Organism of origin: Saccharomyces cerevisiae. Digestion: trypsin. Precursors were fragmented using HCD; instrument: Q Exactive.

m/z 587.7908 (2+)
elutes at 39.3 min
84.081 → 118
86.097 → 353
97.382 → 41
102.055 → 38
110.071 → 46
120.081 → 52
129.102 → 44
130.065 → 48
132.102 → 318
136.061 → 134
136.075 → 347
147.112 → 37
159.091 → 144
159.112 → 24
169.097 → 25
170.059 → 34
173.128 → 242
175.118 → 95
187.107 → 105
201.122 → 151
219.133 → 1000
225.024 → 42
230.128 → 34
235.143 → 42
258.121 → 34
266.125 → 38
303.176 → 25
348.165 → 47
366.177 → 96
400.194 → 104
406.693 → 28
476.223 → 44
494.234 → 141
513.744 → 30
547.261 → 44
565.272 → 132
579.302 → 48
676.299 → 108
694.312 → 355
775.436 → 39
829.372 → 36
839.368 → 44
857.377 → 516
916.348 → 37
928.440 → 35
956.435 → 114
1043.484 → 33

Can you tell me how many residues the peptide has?
Length: 10 residues.

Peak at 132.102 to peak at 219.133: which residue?
The interval measures 87.031 and matches serine (S), residue mass 87.032.

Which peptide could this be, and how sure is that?
EVHQAEYVSL
Assignment confidence: confident, 99%

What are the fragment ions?
y2 at 219.133, b7 at 857.377, b6 at 694.312, imm. L/I at 86.097, imm. Y at 136.075, y1 at 132.102, a2 at 201.122, b4 at 494.234, b5 at 565.272, b6-H2O at 676.299, internal VS at 187.107, b3 at 366.177, b3-H2O at 348.165, imm. H at 110.071, b5-H2O at 547.261, b4-H2O at 476.223, b7-H2O at 839.368, internal HQ at 266.125, a1 at 102.055, b9 at 1043.484, internal VS-H2O at 169.097, internal VS-CO at 159.112

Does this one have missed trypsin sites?
None.

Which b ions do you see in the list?
b3, b4, b5, b6, b7 and b9.

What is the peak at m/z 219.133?
Ion y2 is the peak at m/z 219.133: the last 2 residues (SL), charge 1+.